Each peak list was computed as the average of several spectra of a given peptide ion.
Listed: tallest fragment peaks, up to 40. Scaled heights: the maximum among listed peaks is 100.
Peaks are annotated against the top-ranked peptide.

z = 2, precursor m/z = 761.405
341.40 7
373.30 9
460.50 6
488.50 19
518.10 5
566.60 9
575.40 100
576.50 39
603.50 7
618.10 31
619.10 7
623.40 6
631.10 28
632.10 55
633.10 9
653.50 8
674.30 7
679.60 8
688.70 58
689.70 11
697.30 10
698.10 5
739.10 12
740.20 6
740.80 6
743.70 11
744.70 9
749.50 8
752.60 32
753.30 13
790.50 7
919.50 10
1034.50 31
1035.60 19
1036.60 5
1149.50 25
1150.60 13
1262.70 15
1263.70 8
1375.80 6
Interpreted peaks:
341.40 b3
373.30 y3
460.50 b8 2+
488.50 y4
575.40 b10 2+
603.50 y5
632.10 b11 2+
653.50 b6
674.30 y12-H2O 2+
688.70 b12 2+
752.60 precursor-H2O 2+
790.50 b7
919.50 b8
1034.50 b9
1035.60 b9 iso1
1149.50 b10
1150.60 b10 iso1
1262.70 b11
1263.70 b11 iso1
1375.80 b12
Candidate: RALPSQHEDDILK, 0.99
Mods: none | Calculated mass: 1520.7947 Da | Cleavages seen: 8 of 12 | Protein match: Cytochrome P450 4F4 (Cyp4f4, P51869)

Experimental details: The origin of the sample is Rattus norvegicus. Fragmentation | CID. Fragment tolerance: 0.5 m/z.